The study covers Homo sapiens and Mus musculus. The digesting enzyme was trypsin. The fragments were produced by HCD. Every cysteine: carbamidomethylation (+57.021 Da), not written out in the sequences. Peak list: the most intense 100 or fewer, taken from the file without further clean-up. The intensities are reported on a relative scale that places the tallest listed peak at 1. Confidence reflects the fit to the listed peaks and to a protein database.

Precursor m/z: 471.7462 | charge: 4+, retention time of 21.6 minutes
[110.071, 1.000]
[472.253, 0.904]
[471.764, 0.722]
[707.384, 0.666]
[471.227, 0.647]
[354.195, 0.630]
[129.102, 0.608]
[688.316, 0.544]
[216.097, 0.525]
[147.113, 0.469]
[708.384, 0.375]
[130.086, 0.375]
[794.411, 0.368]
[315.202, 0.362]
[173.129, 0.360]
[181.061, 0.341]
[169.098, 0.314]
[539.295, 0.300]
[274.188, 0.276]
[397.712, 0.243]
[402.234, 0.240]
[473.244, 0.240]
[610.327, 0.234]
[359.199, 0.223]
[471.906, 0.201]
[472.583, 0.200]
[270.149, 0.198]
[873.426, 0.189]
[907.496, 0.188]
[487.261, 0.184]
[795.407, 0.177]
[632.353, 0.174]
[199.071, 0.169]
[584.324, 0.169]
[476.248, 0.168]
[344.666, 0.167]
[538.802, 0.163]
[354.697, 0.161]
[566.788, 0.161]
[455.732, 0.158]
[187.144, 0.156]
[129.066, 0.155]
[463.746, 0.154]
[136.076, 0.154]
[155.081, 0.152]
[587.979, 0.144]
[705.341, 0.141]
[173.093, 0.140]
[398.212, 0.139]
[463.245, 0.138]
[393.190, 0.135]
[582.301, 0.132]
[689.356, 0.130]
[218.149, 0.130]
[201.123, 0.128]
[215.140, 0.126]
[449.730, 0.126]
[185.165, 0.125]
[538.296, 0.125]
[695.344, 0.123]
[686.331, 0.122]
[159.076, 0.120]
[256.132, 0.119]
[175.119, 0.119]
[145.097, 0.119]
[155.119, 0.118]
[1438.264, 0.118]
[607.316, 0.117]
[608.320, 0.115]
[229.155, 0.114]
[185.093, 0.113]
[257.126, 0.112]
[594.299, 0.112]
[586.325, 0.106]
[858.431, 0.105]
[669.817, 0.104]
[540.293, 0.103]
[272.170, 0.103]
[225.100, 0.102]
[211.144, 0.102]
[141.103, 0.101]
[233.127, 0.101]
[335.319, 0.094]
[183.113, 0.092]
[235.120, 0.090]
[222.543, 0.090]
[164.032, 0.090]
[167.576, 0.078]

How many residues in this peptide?
Its length is 18 residues.

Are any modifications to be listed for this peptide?
No, nothing to report.

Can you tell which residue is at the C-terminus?
Lysine (K).

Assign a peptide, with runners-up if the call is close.
- SQQQLHSPALSPAHSPAK, very strong, 99%

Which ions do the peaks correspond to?
- 110.071: immonium H
- 129.102: y1-H2O
- 130.086: y1-NH3
- 141.103: int. PA-CO
- 147.113: y1
- 169.098: int. PA
- 185.093: int. SP
- 199.071: b2-NH3
- 201.123: y2-NH3
- 216.097: b2
- 218.149: y2
- 257.126: int. QQ
- 270.149: y5++
- 315.202: y3
- 354.195: y7++
- 354.697: y7++ 13C
- 359.199: y11+++
- 393.190: int. HSPA
- 397.712: y8++
- 398.212: y8++ 13C
- 402.234: y4
- 538.296: y11++
- 538.802: y11++ 13C
- 539.295: y5
- 610.327: y6
- 707.384: y7
- 708.384: y7 13C
- 794.411: y8
- 907.496: y9

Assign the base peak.
m/z 110.071 corresponds to immonium H, i.e. the immonium ion of histidine.

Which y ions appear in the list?
y1, y2, y3, y4, y5, y6, y7, y8, y9 and y11.